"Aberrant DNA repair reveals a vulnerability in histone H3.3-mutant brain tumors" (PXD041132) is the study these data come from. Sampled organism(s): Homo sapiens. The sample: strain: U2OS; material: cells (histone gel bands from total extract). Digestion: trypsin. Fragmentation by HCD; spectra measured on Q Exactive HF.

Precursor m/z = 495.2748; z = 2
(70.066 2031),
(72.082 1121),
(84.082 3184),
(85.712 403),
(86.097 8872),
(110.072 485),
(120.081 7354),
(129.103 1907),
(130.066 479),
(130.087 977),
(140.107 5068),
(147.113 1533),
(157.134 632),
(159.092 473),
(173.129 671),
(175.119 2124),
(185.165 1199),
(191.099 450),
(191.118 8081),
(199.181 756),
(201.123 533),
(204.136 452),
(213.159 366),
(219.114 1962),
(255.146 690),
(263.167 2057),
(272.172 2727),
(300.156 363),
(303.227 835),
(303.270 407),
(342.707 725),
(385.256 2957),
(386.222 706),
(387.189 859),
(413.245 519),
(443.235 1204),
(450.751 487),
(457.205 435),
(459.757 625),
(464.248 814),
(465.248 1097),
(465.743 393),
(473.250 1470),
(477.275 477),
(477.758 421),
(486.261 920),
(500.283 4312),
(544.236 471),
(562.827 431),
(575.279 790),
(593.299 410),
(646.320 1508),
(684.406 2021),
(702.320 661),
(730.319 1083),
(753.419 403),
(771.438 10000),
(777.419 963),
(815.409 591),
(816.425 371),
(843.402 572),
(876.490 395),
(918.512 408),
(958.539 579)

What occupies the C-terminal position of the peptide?
Arginine, i.e. R.

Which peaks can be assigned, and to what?
* 175.12 = y1
* 272.17 = y2
* 385.26 = y3
* 500.28 = y4
* 684.41 = y5
* 342.71 = y5++
* 771.44 = y6
* 386.22 = y6++
* 918.51 = y7
* 459.76 = y7++
* 219.11 = b2
* 255.15 = y2-NH3
* 450.75 = y7-H2O++
* 191.12 = a2
* 300.16 = internal K[Propionyl]D
* 387.19 = internal SK[Propionyl]D
* 70.07 = immonium P
* 86.10 = immonium L/I
* 120.08 = immonium F

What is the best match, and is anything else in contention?
AFSK[Propionyl]DLPR
How sure: probable, 90%